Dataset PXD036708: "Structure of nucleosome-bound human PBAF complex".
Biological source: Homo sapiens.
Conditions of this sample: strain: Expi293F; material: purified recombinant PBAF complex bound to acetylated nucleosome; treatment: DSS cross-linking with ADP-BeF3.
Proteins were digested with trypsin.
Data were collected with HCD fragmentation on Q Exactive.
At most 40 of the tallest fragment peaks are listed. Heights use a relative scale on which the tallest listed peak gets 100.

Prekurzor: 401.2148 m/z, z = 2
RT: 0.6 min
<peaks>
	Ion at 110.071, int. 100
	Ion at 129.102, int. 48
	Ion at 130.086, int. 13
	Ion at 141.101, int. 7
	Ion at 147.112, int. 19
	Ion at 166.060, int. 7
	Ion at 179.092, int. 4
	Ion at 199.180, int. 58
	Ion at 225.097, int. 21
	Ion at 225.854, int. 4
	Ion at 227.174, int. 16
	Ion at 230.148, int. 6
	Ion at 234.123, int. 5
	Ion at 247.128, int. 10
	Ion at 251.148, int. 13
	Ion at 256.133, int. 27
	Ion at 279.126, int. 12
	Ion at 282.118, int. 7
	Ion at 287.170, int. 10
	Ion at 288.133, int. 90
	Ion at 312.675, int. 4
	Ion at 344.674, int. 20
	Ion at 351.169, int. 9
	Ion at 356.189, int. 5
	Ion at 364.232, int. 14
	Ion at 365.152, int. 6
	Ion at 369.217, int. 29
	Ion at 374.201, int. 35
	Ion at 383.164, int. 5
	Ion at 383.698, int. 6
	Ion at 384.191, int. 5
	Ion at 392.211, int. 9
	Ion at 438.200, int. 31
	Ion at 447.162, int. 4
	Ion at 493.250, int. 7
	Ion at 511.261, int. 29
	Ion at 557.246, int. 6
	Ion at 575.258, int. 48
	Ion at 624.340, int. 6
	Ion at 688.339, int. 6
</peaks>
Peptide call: LLHSGM(ox)K (confidence 0.99)
Mods: oxidation on M6; Formula: C34H60N10O10S; Error: -8.0 ppm; Backbone bonds with an ion: 5 of 6; Protein: Bromodomain-containing protein 7 (BRD7, Q9NPI1); Residues: 224-230; Protein's organism: Homo sapiens; Precursor neutral mass: 800.415 Da; Order taken from the database: G5-M6
Fragment matches:
147.11 y1+
351.17 y3+
438.20 y4+
575.26 y5+
288.13 y5++
688.34 y6+
344.67 y6++
227.17 b2+
364.23 b3+
129.10 y1-H2O+
130.09 y1-NH3+
230.15 y2-CH4SO+
287.17 y3-CH4SO+
374.20 y4-CH4SO+
511.26 y5-CH4SO+
557.25 y5-H2O+
256.13 y5-CH4SO++
279.13 y5-H2O++
624.34 y6-CH4SO+
312.68 y6-CH4SO++
199.18 a2+
369.22 parent-CH4SO++
392.21 parent-H2O++
225.10 int(HS)
251.15 int(LH)
282.12 int(HSG)
110.07 imm(H)